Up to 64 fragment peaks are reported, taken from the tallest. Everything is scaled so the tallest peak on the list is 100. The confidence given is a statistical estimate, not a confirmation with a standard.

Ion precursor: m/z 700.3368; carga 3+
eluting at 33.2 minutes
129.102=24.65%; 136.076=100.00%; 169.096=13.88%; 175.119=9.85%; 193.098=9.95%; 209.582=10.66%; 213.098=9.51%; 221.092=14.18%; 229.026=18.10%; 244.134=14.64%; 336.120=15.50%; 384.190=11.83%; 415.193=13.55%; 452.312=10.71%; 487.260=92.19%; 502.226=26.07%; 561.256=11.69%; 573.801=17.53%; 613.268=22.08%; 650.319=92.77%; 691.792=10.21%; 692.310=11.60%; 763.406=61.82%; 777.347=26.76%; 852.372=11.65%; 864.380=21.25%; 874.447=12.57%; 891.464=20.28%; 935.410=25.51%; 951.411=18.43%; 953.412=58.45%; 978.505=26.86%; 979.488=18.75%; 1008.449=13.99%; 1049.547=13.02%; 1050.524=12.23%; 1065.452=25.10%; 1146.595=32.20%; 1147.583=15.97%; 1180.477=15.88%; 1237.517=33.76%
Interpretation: KSGSSSSSSGTPASQLYPQSR
Estimated probability: 90%
Alternative assignments: -
PTMs: none
Theoretical neutral mass: 2097.9927 Da
Matched intensity: 64%
Bond coverage: 9 of 20
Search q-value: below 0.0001
Measured neutral mass: 2097.989 Da
Explained peaks: 175.12 y1, 487.26 y4, 244.13 y4++, 650.32 y5, 763.41 y6, 891.46 y7, 978.51 y8, 1049.55 y9, 1146.60 y10, 573.80 y10++, 852.37 b10, 953.41 b11, 561.26 b13++, 874.45 y7-NH3, 777.35 b9-H2O, 935.41 b11-H2O, 169.10 PA internal, 384.19 PASQ internal, 136.08 Y immonium

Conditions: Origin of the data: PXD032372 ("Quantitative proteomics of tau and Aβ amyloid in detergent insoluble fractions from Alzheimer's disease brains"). Material from Homo sapiens was analysed. Sample details: material: frontal cortex; clinical group: Alzheimer's disease. The peptides result from digestion with trypsin. Setup: Orbitrap Eclipse, HCD.